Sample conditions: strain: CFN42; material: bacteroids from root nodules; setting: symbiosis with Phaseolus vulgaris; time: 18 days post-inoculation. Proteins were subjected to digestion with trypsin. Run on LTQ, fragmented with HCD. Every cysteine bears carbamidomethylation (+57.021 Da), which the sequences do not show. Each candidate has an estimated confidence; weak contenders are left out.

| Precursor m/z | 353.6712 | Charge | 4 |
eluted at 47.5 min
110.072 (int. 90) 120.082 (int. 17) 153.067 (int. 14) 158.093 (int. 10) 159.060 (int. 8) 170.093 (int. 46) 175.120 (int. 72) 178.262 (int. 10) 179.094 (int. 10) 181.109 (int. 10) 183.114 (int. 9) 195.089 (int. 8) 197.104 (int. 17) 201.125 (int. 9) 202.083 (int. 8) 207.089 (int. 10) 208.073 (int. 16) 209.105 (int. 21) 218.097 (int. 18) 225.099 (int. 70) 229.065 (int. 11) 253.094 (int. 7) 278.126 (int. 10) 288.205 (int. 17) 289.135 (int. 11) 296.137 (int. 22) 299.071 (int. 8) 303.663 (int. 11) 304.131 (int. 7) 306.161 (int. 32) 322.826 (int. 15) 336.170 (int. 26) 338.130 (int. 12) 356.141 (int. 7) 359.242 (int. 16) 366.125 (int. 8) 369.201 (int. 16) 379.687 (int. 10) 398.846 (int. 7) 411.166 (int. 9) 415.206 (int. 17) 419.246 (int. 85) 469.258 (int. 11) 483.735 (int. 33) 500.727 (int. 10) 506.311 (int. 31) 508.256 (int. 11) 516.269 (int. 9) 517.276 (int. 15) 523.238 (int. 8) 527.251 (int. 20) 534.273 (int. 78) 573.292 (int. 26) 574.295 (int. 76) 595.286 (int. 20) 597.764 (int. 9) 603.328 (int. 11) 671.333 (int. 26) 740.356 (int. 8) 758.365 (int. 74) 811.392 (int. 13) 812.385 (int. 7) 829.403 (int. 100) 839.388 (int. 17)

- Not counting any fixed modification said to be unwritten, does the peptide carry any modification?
  No modification to report.

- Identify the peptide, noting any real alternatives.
  INMSHASHDLMR
Chance of being right: 99%
Runners-up: none in contention

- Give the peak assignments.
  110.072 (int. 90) [immonium H] 120.082 (int. 17) [?] 153.067 (int. 14) [?] 158.093 (int. 10) [y_1-NH3] 159.060 (int. 8) [?] 170.093 (int. 46) [?] 175.120 (int. 72) [y_1] 178.262 (int. 10) [?] 179.094 (int. 10) [?] 181.109 (int. 10) [internal HA-CO] 183.114 (int. 9) [?] 195.089 (int. 8) [?] 197.104 (int. 17) [internal SH-CO] 201.125 (int. 9) [?] 202.083 (int. 8) [?] 207.089 (int. 10) [internal SH-H2O] 208.073 (int. 16) [?] 209.105 (int. 21) [internal HA] 218.097 (int. 18) [?] 225.099 (int. 70) [internal SH] 229.065 (int. 11) [?] 253.094 (int. 7) [internal HD] 278.126 (int. 10) [internal SHA-H2O] 288.205 (int. 17) [?] 289.135 (int. 11) [y_2-NH3] 296.137 (int. 22) [internal SHA] 299.071 (int. 8) [?] 303.663 (int. 11) [?] 304.131 (int. 7) [?] 306.161 (int. 32) [y_2] 322.826 (int. 15) [y_8^3] 336.170 (int. 26) [y_5^2] 338.130 (int. 12) [internal MSH-H2O] 356.141 (int. 7) [internal MSH] 359.242 (int. 16) [?] 366.125 (int. 8) [?] 369.201 (int. 16) [?] 379.687 (int. 10) [y_6^2] 398.846 (int. 7) [?] 411.166 (int. 9) [internal ASHD] 415.206 (int. 17) [y_7^2] 419.246 (int. 85) [y_3] 469.258 (int. 11) [?] 483.735 (int. 33) [y_8^2] 500.727 (int. 10) [?] 506.311 (int. 31) [?] 508.256 (int. 11) [?] 516.269 (int. 9) [?] 517.276 (int. 15) [?] 523.238 (int. 8) [?] 527.251 (int. 20) [y_9^2] 534.273 (int. 78) [y_4] 573.292 (int. 26) [?] 574.295 (int. 76) [?] 595.286 (int. 20) [?] 597.764 (int. 9) [?] 603.328 (int. 11) [?] 671.333 (int. 26) [y_5] 740.356 (int. 8) [y_6-H2O] 758.365 (int. 74) [y_6] 811.392 (int. 13) [y_7-H2O] 812.385 (int. 7) [?] 829.403 (int. 100) [y_7] 839.388 (int. 17) [?]

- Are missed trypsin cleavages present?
  The peptide contains none.

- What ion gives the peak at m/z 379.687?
  The signal at m/z 379.687 is annotated y_6^2: the last 6 residues (SHDLMR), charge 2+.

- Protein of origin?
  Pyruvate kinase (pykA, Q2K4D8), residues 37 to 48.